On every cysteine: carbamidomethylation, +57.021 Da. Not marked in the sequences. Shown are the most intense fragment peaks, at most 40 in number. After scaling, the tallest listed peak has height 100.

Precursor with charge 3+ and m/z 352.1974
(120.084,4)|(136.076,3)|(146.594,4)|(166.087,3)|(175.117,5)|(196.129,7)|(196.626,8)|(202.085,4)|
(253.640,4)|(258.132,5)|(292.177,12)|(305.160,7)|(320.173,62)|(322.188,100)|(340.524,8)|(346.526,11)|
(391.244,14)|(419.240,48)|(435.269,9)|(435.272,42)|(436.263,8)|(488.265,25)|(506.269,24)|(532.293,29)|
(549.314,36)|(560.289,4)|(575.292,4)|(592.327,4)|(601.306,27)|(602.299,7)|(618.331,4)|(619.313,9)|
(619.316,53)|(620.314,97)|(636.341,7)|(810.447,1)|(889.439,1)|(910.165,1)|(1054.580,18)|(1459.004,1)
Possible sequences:
1. RYVSNIFR | very high, 99%
Monoisotopic mass: 1053.5720 Da | Intensity explained: 85% | Backbone bonds with an ion: 6 of 7 | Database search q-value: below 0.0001 | Protein: Calicin (CCIN, F1ST87)
Assignments: 120.084 Imm-F, 136.076 Imm-Y, 175.117 y1, 253.640 b4^2, 292.177 a2, 305.160 y2-NH3, 320.173 b2, 322.188 y2, 346.526 prec-NH3^3, 391.244 a3, 419.240 b3, 435.272 y3, 488.265 b4-H2O, 506.269 b4, 532.293 y4-NH3, 549.314 y4, 602.299 b5-H2O, 618.331 y5-H2O, 619.316 y5-NH3, 620.314 b5, 636.341 y5, 1054.580 prec

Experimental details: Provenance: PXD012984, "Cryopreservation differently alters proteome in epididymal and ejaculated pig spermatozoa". Sample from Sus scrofa domesticus. Sperm pellets extracted in urea/thiourea/CHAPS buffer, cleaned by 1D SDS-PAGE, in-gel trypsin digestion; nanoLC C18 180 min gradient on TripleTOF 5600, data-dependent acquisition for the spectral library and SWATH for quantification. Recorded for this sample: material: spermatozoa. Protease: trypsin. The data come from TripleTOF 5600.